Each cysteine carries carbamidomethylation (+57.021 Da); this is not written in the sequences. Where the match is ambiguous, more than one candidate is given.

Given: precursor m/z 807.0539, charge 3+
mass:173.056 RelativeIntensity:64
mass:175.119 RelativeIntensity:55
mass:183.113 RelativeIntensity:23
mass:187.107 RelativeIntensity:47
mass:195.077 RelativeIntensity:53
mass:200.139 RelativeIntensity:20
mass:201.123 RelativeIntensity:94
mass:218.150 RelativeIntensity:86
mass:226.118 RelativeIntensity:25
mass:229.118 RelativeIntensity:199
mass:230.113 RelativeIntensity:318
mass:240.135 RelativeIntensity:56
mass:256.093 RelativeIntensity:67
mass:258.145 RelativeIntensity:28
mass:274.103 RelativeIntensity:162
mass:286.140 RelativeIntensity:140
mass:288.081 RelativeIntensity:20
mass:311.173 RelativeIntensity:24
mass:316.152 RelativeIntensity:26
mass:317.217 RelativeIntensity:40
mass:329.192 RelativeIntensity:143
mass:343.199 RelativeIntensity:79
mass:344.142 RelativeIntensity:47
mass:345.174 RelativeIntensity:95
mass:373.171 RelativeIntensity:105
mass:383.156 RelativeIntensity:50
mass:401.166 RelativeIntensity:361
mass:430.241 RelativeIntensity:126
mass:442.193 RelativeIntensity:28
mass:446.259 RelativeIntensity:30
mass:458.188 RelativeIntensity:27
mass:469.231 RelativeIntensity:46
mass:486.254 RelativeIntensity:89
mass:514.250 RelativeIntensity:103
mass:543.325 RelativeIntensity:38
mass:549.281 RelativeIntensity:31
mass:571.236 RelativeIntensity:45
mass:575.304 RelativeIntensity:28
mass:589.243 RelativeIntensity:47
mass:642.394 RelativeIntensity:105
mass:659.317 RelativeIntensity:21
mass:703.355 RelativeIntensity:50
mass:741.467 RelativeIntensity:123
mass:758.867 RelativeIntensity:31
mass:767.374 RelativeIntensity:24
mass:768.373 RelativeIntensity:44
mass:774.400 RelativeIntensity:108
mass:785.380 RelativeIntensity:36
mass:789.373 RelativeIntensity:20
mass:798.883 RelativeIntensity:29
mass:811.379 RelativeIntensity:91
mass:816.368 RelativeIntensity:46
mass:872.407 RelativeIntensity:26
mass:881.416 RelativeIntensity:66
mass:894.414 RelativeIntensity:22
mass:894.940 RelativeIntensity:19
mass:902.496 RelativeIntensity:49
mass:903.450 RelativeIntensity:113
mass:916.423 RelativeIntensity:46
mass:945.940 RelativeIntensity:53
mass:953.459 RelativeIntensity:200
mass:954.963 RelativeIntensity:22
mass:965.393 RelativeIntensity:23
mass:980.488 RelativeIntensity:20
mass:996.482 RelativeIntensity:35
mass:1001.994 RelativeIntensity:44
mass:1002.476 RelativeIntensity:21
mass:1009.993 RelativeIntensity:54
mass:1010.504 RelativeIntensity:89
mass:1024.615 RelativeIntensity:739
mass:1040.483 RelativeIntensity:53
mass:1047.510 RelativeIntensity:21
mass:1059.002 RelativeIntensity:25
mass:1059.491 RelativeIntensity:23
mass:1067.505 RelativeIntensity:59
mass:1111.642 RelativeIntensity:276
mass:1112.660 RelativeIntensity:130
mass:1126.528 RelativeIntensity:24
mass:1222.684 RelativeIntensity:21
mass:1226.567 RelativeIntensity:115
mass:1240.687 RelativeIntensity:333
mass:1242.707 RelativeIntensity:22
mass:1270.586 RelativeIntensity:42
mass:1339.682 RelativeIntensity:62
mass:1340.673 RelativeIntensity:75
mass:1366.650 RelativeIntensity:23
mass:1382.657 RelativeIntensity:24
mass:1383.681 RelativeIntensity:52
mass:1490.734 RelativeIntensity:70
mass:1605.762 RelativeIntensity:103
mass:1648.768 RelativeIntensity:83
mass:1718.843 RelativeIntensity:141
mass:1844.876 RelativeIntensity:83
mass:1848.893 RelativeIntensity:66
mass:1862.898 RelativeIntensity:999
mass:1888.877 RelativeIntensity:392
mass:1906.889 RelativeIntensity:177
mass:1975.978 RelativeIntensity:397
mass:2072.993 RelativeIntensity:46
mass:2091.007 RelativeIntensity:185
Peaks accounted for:
mz,ion
1888.88,y17-NH3
401.17,b4
953.46,y17²⁺
286.14,b3
774.40,y7
373.17,a4
514.25,b5
201.12,y2-NH3
486.25,a5
1010.50,y18²⁺ isotope
218.15,y2
1844.88,b17
1648.77,y14
1848.89,y16
881.42,y15²⁺
173.06,b2
1067.51,y19²⁺
1009.99,y18²⁺
703.36,y6
383.16,b4-H2O
902.50,y8
344.14,internal DLD
816.37,y14-NH3²⁺
916.42,y16-NH3²⁺
317.22,y3
758.87,y13-NH3²⁺
446.26,y4
575.30,y5
258.15,a3
458.19,internal AQEE
316.15,internal SLD
1059.00,y19-NH3²⁺
767.37,y13²⁺
200.14,y2-H2O
Peptide: GDLDLGSLDSEEDK[Carbamyl]KAQEEVAK
Estimated probability: 0.75
Observed mass: 2418.140 Da

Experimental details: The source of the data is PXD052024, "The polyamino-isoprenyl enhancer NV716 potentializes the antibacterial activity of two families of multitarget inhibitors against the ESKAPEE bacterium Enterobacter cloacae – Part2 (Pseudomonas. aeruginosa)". Source species: Pseudomonas aeruginosa BWHPSA046. Lysate (1 mg/mL) incubated with CyC32yne 200 µM or DMSO overnight; click reaction with desthiobiotin-PEG3-azide; acetone precipitation; streptavidin enrichment; in-gel trypsin digestion; nanoLC-MS/MS on Q Exactive Plus (HCD). Conditions of this sample: strain: PAO1; material: total cell lysate; extract: streptavidin enrichment of desthiobiotin-clicked proteins. The protein sample was treated with trypsin for digestion. The experiment used Q Exactive Plus as its mass spectrometer. Peaks come from MaxQuant's processed lists, in which most multiply charged fragments are given as 1+.